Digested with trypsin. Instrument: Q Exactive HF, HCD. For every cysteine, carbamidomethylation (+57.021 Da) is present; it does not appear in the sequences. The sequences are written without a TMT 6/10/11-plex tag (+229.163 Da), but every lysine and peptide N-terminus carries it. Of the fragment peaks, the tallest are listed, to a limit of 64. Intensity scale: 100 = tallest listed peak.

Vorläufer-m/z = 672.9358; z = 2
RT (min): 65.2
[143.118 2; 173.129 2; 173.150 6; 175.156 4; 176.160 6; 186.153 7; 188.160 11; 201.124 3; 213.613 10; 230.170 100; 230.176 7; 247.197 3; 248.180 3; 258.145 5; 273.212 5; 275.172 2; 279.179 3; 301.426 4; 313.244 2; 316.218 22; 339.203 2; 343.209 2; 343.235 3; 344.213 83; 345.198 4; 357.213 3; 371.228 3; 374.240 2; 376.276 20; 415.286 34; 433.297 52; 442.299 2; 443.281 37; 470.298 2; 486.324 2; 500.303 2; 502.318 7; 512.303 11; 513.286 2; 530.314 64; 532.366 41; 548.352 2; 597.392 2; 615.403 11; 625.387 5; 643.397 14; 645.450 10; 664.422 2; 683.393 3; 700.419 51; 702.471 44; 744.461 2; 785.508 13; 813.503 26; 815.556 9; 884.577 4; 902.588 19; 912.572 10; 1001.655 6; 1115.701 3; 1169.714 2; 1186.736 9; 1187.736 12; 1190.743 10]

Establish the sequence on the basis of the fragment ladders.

The precursor at m/z 672.9358 with charge 2+ has a neutral mass of 1343.857 Da.

The y ladder begins at 19.018 (water plus a proton) and is read from the C-terminus:
y1 376.276: +357.258 = K(+229.16)
y2 433.297: +57.021 = G
y3 532.366: +99.069 = V
y4 645.450: +113.084 = L/I
y5 702.471: +57.021 = G
y6 815.556: +113.085 = L/I
y7 902.588: +87.032 = S
y8 1001.655: +99.067 = V
Difference between MH+ and the last y ion: 343.21 = N with the terminal +229.16

The b series is read from the N-terminus and starts from a proton (1.007):
b1 344.213: +343.206 = N with the terminal +229.16
b2 443.281: +99.068 = V
b3 530.314: +87.033 = S
b4 643.397: +113.083 = L/I
b5 700.419: +57.022 = G
b6 813.503: +113.084 = L/I
b7 912.572: +99.069 = V
Beyond the last b ion, up to the whole peptide (MH+, less water): 414.28 = a gap consistent with G + K(+229.16)

Peptide: NVSIGIVGK | calculated mass: 1343.854 Da. The steps do not tell L from I, so the letters chosen there are not shown by the ladders.

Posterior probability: 0.99
Fragment assignments: int(SI-28) = 173.13, int(SI) = 201.12, whole tag = 230.17, int(SIG) = 258.15, a1 = 316.22, b1 = 344.21, int(VSIG) = 357.21, int(SIGI) = 371.23, y1 = 376.28, a2 = 415.29, y2 = 433.30, b2 = 443.28, a3 = 502.32, b3-18 = 512.30, b3-17 = 513.29, b3 = 530.31, y3 = 532.37, a4 = 615.40, b4-18 = 625.39, b4 = 643.40, y4 = 645.45, precursor-17(2+) = 664.42, b5-17 = 683.39, b5 = 700.42, y5 = 702.47, a6 = 785.51, b6 = 813.50, y6 = 815.56, y7-18 = 884.58, y7 = 902.59, b7 = 912.57, y8 = 1001.66